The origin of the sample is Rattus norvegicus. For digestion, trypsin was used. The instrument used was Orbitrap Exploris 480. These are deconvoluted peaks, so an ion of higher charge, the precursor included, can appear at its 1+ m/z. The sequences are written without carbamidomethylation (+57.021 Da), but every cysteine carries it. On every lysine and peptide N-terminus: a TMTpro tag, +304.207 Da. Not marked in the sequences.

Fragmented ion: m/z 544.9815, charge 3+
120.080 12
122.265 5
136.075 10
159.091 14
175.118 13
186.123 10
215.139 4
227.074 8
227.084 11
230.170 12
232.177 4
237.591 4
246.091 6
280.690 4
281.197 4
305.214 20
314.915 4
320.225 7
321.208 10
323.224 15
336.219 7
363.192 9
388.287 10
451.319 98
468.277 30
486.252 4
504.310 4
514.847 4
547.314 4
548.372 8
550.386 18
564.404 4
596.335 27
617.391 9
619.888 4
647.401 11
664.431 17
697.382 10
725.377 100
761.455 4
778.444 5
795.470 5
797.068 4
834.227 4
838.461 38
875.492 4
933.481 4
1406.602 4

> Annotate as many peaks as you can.
725.38  b3
451.32  y1
838.46  b4
468.28  b1
596.34  b2
305.21  whole tag
550.39  y2
664.43  y3
647.40  y3-NH3
697.38  a3
136.08  imm(Y)
246.09  int(MN)
795.47  y4
778.44  y4-NH3

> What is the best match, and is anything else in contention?
YQELMNVK, 0.99

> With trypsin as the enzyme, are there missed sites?
No.

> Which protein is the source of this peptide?
Keratin, type II cytoskeletal 75 (Krt75, Q6IG05), residues 425 to 432; it is shared, with other genes numbering 11.

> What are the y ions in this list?
y1, y2, y3 and y4.

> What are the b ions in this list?
b1, b2, b3 and b4.